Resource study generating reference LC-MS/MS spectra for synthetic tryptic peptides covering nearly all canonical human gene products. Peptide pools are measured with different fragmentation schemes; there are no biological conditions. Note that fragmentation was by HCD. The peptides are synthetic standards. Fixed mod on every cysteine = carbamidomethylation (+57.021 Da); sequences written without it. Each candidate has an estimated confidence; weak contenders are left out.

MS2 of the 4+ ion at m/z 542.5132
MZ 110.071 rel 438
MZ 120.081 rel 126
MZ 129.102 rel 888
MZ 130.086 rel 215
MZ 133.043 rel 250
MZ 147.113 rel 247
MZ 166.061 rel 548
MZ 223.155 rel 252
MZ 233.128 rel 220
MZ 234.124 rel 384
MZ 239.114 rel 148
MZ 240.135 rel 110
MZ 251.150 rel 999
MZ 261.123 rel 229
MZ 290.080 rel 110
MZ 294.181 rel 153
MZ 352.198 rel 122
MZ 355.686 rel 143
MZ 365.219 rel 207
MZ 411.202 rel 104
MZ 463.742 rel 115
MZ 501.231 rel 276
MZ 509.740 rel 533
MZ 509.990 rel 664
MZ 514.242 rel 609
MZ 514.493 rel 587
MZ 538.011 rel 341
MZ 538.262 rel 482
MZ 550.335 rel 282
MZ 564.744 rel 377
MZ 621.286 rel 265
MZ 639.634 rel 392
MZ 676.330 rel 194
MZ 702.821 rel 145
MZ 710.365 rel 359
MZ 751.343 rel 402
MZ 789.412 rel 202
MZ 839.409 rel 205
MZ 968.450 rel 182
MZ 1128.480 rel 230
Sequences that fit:
* IHTGEKPYICEECGKAFK: 0.99
Mods: only the fixed ones
Molecular formula: C95H147N25O29S2
Error: -0.0 ppm
Stretches of unproven order: G4-E5, G14-K15
Peak annotations:
b2: 251.15
y1-H2O: 129.10
y17++++: 514.24
y17++++ M+1: 514.49
b5: 538.26
imm. H: 110.07
y12++: 751.34
y16+++: 639.63
y9++: 564.74
y6: 710.37
parent-H2O++++: 538.01
y5: 550.34
y12+++: 501.23
y10++: 621.29
a2: 223.16
imm. C(cam): 133.04
y1: 147.11
y9: 1128.48
int PY: 261.12
int PY-CO: 233.13
y1-NH3: 130.09
y3: 365.22
y7: 839.41
y8: 968.45
y2: 294.18
int HT: 239.11
y11++: 702.82
y6++: 355.69
imm. F: 120.08
b3: 352.20
b8++: 463.74
int CE: 290.08
y7-H2O++: 411.20